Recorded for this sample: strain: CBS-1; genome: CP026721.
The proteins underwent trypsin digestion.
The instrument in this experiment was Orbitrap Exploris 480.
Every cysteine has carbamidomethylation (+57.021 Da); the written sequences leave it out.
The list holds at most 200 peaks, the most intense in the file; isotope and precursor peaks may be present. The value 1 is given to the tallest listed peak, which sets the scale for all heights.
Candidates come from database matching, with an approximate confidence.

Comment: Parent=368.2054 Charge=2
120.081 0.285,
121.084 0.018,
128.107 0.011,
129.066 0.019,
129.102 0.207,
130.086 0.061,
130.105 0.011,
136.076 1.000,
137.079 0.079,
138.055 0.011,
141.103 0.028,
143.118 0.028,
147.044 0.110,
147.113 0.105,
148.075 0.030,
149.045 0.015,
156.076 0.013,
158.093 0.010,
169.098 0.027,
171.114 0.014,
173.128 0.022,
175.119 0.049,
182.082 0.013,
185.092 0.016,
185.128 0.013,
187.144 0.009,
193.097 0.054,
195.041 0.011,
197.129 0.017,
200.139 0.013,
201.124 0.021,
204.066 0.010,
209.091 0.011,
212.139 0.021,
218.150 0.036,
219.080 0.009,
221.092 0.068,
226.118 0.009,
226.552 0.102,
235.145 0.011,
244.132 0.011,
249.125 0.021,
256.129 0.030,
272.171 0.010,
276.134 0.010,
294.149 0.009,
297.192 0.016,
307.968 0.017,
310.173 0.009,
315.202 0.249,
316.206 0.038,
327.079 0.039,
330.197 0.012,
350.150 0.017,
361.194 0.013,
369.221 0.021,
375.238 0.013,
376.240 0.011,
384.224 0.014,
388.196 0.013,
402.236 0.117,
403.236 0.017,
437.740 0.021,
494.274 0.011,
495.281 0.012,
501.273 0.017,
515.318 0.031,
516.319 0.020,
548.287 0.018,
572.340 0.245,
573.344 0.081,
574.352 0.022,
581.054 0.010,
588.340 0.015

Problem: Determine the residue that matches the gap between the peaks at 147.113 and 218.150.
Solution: The distance between the peaks is 71.037, which fits the residue mass of alanine (A), 71.037.

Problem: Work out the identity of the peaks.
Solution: 129.102 is y1-18 | 130.086 is y1-17 | 130.105 is y1-18 iso1 | 136.076 is imm(Y) | 137.079 is imm(Y) iso1 | 141.103 is internal-PA-28 | 143.118 is internal-GL-28 | 147.113 is y1 | 169.098 is internal-PA | 171.114 is internal-GL | 185.092 is internal-SP | 193.097 is a2 | 200.139 is y2-18 | 201.124 is y2-17 | 218.150 is y2 | 221.092 is b2 | 256.129 is internal-SPA | 297.192 is y3-18 | 315.202 is y3 | 316.206 is y3 iso1 | 384.224 is y4-18 | 402.236 is y4 | 403.236 is y4 iso1 | 515.318 is y5 | 516.319 is y5 iso1 | 572.340 is y6 | 573.344 is y6 iso1 | 574.352 is y6 iso2

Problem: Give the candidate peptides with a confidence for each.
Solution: YGLSPAK (confident)